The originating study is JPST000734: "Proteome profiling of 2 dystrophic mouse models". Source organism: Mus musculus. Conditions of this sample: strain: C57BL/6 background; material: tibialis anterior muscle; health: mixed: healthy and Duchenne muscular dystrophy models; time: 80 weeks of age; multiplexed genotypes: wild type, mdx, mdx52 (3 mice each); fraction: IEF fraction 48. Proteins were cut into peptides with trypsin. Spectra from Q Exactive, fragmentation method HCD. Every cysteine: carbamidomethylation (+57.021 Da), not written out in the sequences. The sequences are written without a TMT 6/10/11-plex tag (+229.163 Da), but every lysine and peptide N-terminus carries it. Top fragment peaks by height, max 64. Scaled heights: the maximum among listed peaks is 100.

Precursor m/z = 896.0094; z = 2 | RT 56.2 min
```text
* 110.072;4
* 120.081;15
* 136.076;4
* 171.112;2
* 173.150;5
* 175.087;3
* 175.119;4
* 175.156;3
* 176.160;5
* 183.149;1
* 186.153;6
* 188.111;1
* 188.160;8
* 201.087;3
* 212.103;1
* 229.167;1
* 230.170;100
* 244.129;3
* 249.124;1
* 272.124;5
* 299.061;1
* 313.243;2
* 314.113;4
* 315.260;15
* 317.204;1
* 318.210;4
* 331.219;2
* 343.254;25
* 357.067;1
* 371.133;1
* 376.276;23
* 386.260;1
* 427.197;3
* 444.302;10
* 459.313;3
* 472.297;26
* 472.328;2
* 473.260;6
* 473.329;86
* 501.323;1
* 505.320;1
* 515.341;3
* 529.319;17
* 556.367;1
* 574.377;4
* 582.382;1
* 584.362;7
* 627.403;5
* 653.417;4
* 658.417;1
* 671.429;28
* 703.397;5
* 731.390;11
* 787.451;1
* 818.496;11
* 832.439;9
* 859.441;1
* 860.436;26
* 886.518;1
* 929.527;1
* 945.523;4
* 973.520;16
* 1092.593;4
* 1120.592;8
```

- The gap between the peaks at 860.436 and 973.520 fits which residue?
  The observed gap, 113.084, agrees with the residue mass of leucine or isoleucine (L/I), 113.084.

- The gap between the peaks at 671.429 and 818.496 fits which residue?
  Taking the difference yields 147.067, in agreement with phenylalanine (F), residue mass 147.068.

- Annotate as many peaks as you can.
  * 376.276 = y1
* 473.329 = y2
* 574.377 = y3
* 671.429 = y4
* 818.496 = y5
* 343.254 = b1
* 472.297 = b2
* 529.319 = b3
* 731.390 = b4
* 860.436 = b5
* 973.520 = b6
* 1120.592 = b7
* 556.367 = y3-18
* 653.417 = y4-18
* 315.260 = a1
* 444.302 = a2
* 501.323 = a3
* 703.397 = a4
* 832.439 = a5
* 945.523 = a6
* 1092.593 = a7
* 120.081 = Imm-F
* 230.170 = intact tag

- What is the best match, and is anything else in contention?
  LEGW(ox)ELFPTPK - fairly high, 90%

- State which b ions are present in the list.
  b1, b2, b3, b4, b5, b6 and b7.

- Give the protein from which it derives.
  NADH dehydrogenase [ubiquinone] 1 alpha subcomplex subunit 11 (Ndufa11, Q9D8B4), residues 130 to 140.